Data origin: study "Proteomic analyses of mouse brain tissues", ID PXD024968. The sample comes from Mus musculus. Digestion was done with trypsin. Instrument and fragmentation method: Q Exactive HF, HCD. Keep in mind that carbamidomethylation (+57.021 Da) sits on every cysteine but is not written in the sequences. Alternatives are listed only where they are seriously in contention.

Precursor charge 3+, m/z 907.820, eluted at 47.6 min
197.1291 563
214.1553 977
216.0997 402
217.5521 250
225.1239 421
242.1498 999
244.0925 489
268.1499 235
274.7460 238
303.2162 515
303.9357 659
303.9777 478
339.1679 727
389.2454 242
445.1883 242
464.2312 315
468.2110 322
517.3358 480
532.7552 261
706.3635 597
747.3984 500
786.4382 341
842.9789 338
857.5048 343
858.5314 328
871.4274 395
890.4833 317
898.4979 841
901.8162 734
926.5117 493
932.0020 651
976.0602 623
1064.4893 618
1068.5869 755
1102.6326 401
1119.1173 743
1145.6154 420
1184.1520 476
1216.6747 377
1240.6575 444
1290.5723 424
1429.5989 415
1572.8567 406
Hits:
1. QLNETGGAVLVSAPIRPEEQDKLEK | 0.90
PTMs: none
Theoretical neutral mass: 2720.4345 Da
Matched intensity: 40%
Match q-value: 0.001
Protein: Dystrophin (Dmd, P11531)
Position in protein: 2269-2293
Fragment annotation:
m/z 242.1498: b2
m/z 214.1553: a2
m/z 1068.5869: y20^2
m/z 1119.1173: y21^2
m/z 901.8162: precursor-H2O^3
m/z 339.1679: b3-NH3
m/z 976.0602: y17^2
m/z 926.5117: y16^2
m/z 517.3358: y4
m/z 1240.6575: b13
m/z 225.1239: b2-NH3
m/z 216.0997: int(TGG)
m/z 468.2110: b4-NH3
m/z 389.2454: y3